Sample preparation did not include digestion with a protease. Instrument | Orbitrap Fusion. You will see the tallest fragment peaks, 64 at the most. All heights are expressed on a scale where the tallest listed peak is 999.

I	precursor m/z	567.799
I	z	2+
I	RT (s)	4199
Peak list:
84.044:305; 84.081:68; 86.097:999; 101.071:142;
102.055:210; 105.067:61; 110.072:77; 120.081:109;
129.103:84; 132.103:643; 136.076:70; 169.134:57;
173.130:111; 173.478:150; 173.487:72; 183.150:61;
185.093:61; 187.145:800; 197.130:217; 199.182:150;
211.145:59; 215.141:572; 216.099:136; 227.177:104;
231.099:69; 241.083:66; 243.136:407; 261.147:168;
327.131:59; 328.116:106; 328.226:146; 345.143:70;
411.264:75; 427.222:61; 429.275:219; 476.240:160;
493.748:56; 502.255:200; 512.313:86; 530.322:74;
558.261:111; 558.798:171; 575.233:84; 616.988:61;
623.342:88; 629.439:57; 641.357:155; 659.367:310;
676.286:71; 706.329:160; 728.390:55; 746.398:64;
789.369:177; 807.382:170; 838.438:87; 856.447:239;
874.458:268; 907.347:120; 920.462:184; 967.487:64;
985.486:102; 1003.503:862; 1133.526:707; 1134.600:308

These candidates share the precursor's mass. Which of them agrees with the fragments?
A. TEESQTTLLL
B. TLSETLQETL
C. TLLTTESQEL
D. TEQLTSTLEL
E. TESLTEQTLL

C (TLLTTESQEL). Count the b and y ions that match: 5 for A, 4 for B, 14 for C, 5 for D and 4 for E.

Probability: 99%
Peak labels:
* 84.044 = imm E-H2O
* 86.097 = imm L/I
* 101.071 = imm Q
* 102.055 = imm E
* 132.103 = y1+
* 187.145 = a2+
* 197.130 = b2-H2O+
* 199.182 = int LL-CO
* 215.141 = b2+
* 216.099 = int SQ
* 227.177 = int LL
* 231.099 = int TE
* 243.136 = y2-H2O+
* 261.147 = y2+
* 327.131 = int ESQ-H2O
* 328.226 = b3+
* 345.143 = int ESQ
* 411.264 = b4-H2O+
* 429.275 = b4+
* 476.240 = y4+
* 512.313 = b5-H2O+
* 530.322 = b5+
* 558.798 = p-H2O++
* 641.357 = b6-H2O+
* 659.367 = b6+
* 706.329 = y6+
* 728.390 = b7-H2O+
* 746.398 = b7+
* 789.369 = y7-H2O+
* 807.382 = y7+
* 856.447 = b8-H2O+
* 874.458 = b8+
* 920.462 = y8+
* 985.486 = b9-H2O+
* 1003.503 = b9+
* 1134.600 = p+